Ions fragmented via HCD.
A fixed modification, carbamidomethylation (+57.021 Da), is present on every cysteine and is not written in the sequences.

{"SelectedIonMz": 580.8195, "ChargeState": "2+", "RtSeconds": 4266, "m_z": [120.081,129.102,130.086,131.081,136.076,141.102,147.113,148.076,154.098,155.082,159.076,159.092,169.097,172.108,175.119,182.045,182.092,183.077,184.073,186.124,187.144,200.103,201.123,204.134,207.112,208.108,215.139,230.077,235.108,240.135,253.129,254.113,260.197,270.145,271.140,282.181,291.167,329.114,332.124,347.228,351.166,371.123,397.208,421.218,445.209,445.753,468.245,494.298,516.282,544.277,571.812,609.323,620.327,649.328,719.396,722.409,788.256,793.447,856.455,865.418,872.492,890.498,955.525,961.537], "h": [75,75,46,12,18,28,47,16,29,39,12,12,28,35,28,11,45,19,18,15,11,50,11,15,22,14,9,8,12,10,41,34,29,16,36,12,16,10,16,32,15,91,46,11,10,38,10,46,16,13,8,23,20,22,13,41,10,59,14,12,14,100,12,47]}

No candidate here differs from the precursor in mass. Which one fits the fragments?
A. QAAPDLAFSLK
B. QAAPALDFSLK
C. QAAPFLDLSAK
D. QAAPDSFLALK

B

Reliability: very high
Peak identities: 120.081 = Imm-F; 129.102 = y1-H2O; 130.086 = y1-NH3; 141.102 = int. AP-CO; 147.113 = y1; 169.097 = int. AP; 172.108 = a2; 182.092 = b2-H2O; 183.077 = b2-NH3; 200.103 = b2; 201.123 = int. SL; 207.112 = int. FS-CO; 235.108 = int. FS; 240.135 = int. AAP; 253.129 = b3-H2O; 254.113 = b3-NH3; 260.197 = y2; 271.140 = b3; 282.181 = int. PAL; 347.228 = y3; 351.166 = b4-NH3; 397.208 = int. PALD; 421.218 = b5-H2O; 445.753 = y8++; 494.298 = y4; 544.277 = int. PALDF; 571.812 = prec-H2O++; 609.323 = y5; 649.328 = b7-H2O; 722.409 = y6; 793.447 = y7; 872.492 = y8-H2O; 890.498 = y8; 961.537 = y9